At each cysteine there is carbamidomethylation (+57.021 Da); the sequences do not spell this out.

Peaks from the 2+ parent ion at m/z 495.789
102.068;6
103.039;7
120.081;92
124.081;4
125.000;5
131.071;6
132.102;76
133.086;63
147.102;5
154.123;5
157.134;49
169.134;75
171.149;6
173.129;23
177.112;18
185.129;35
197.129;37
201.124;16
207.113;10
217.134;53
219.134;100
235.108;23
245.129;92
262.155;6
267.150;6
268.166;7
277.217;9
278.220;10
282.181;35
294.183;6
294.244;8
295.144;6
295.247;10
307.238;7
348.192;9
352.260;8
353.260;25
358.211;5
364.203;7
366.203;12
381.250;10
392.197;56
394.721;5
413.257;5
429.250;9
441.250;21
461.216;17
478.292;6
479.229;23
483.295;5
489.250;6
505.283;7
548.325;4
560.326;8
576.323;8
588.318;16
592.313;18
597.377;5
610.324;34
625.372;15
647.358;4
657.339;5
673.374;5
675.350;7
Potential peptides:
1. LAPVPFFSL: almost certain, 99%
Modifications: none | Calculated monoisotopic mass: 989.5586 Da | Source protein: Adenine phosphoribosyltransferase (APRT, P07741) | Organism: Homo sapiens | Measured neutral mass: 989.563 Da | Residues whose order the peaks leave open: L1-A2, P5-F6
What each peak is: 120.081: imm F | 132.102: y1 | 157.134: a2 | 185.129: b2 | 201.124: y2-H2O | 219.134: y2 | 268.166: int. APV | 282.181: b3 | 294.183: int. PVP | 348.192: y3-H2O | 366.203: y3 | 381.250: b4 | 392.197: int. PFF | 441.250: int. PVPF | 479.229: int. PFFS | 588.318: int. PVPFF | 592.313: y5-H2O | 597.377: a6 | 610.324: y5 | 625.372: b6 | 675.350: int. PVPFFS

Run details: The specimen is from Homo sapiens. Sample details: method: Q Exactive, LC-MS/MS. How were the ions fragmented? By HCD.